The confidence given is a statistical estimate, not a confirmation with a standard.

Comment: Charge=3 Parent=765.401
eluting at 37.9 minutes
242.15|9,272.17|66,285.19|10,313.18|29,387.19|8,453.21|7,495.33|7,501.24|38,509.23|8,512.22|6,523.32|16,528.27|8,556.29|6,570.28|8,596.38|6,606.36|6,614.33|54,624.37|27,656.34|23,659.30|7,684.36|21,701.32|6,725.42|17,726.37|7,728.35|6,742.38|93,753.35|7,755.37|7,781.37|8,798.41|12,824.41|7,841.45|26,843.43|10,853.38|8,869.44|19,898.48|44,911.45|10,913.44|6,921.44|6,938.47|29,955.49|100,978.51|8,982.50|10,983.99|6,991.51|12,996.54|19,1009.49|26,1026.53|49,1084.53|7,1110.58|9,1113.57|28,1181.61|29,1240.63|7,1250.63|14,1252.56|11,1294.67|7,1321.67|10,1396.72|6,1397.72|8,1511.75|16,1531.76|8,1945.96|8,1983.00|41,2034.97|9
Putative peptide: AGIAPLTTDGVNASAGGVQINDPR [firm, 99%]
PTMs: none | Calculated mass: 2293.1662 Da | Share of listed intensity explained: 71% | Protein: Starch-binding associating with outer membrane (SAMN05444388_102377, A0A1M5J402) | Position in protein: 437-460 | Taxon: Flavobacterium johnsoniae | Residues whose order the peaks leave open: A1-I3, P5-L6, D9-G10, P23-R24
Interpreted peaks:
ion	m/z
y2+	272.17
y3+	387.19
y4+	501.24
y5+	614.33
y6+	742.38
y7+	841.45
y8+	898.48
y9+	955.49
y10+	1026.53
y11+	1113.57
y14+	1397.72
y20++	991.51
b3+	242.15
b4+	313.18
b6+	523.32
b7+	624.37
b8+	725.42
b11+	996.54
b12+	1110.58
b13+	1181.61
b16+	1396.72
y7-NH3+	824.41
y9-NH3+	938.47
y10-NH3+	1009.49
y20-H2O++	982.50
b7-H2O+	606.36
b11-H2O+	978.51
b14-H2O+	1250.63
b15-H2O+	1321.67
a6+	495.33
internal PLTTD	528.27

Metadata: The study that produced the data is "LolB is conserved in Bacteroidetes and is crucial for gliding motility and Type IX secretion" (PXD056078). The origin of the sample is Flavobacterium johnsoniae. Proteins were proteolysed with trypsin. The instrument used was timsTOF Pro.